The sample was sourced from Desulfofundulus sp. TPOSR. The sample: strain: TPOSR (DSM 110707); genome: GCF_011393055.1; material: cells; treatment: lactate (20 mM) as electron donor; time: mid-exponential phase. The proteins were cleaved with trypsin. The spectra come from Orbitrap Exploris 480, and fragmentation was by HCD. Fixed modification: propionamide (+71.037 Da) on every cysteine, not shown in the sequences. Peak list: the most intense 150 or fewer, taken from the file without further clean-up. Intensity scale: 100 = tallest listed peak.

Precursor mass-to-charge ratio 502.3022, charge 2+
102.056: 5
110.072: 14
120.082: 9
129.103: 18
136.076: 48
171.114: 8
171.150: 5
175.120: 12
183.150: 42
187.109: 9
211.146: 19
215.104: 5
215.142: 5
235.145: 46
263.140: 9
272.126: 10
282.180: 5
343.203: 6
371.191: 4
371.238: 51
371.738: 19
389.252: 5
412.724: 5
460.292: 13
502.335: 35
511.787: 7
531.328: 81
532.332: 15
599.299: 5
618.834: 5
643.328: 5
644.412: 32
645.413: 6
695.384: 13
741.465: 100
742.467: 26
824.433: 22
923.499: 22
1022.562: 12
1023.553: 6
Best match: VYPIAALTR [99%]
Modified residues: none | Formula: C47H78N12O12 | Monoisotopic mass: 1002.5862 Da | Mass error: +3.6 ppm | Explained intensity: 70% | Bond coverage: 6 of 8 | Precursor neutral mass: 1002.590 Da | Order not shown by the fragments: V1-Y2, L7-T8
Labelled peaks:
741.465 → y7
531.328 → y5
371.238 → y7^2
136.076 → Y immonium
235.145 → a2
183.150 → int PI-CO
644.412 → y6
742.467 → y7 M+1
371.738 → y7^2 M+1
211.146 → int PI
532.332 → y5 M+1
460.292 → y4
175.120 → y1
263.140 → b2
645.413 → y6 M+1
215.142 → int LT
282.180 → int PIA
389.252 → y3